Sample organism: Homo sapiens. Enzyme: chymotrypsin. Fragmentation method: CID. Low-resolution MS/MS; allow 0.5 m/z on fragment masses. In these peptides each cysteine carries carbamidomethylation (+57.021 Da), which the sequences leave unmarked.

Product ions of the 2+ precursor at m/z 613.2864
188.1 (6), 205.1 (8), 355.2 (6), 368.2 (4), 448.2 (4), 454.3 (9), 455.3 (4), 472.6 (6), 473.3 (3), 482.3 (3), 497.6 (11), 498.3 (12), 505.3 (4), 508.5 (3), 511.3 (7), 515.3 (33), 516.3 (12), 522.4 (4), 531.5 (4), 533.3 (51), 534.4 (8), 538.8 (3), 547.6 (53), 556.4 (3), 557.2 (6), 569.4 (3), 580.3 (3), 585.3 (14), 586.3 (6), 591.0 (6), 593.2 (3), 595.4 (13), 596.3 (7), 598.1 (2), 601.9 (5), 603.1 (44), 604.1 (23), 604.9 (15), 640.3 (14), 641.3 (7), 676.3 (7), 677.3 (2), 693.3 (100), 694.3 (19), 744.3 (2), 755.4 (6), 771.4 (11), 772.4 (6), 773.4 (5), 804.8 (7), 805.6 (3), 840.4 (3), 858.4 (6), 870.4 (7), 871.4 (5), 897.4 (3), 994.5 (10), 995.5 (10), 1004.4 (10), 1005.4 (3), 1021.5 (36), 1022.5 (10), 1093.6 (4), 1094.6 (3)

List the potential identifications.
TINGFPNNYW
How sure: 99%

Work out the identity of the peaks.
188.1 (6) [?], 205.1 (8) [y1], 355.2 (6) [?], 368.2 (4) [?], 448.2 (4) [?], 454.3 (9) [?], 455.3 (4) [?], 472.6 (6) [?], 473.3 (3) [?], 482.3 (3) [y3], 497.6 (11) [?], 498.3 (12) [?], 505.3 (4) [a5], 508.5 (3) [?], 511.3 (7) [?], 515.3 (33) [b5-H2O], 516.3 (12) [?], 522.4 (4) [?], 531.5 (4) [?], 533.3 (51) [b5], 534.4 (8) [b5 13C], 538.8 (3) [?], 547.6 (53) [?], 556.4 (3) [?], 557.2 (6) [?], 569.4 (3) [?], 580.3 (3) [?], 585.3 (14) [?], 586.3 (6) [?], 591.0 (6) [?], 593.2 (3) [?], 595.4 (13) [?], 596.3 (7) [?], 598.1 (2) [?], 601.9 (5) [?], 603.1 (44) [?], 604.1 (23) [?], 604.9 (15) [?], 640.3 (14) [?], 641.3 (7) [?], 676.3 (7) [y5-NH3], 677.3 (2) [y5-NH3 13C], 693.3 (100) [y5], 694.3 (19) [y5 13C], 744.3 (2) [b7], 755.4 (6) [?], 771.4 (11) [?], 772.4 (6) [?], 773.4 (5) [?], 804.8 (7) [?], 805.6 (3) [?], 840.4 (3) [?], 858.4 (6) [b8], 870.4 (7) [?], 871.4 (5) [?], 897.4 (3) [y7], 994.5 (10) [y8-NH3], 995.5 (10) [?], 1004.4 (10) [b9-NH3], 1005.4 (3) [b9-NH3 13C], 1021.5 (36) [b9], 1022.5 (10) [b9 13C], 1093.6 (4) [?], 1094.6 (3) [?]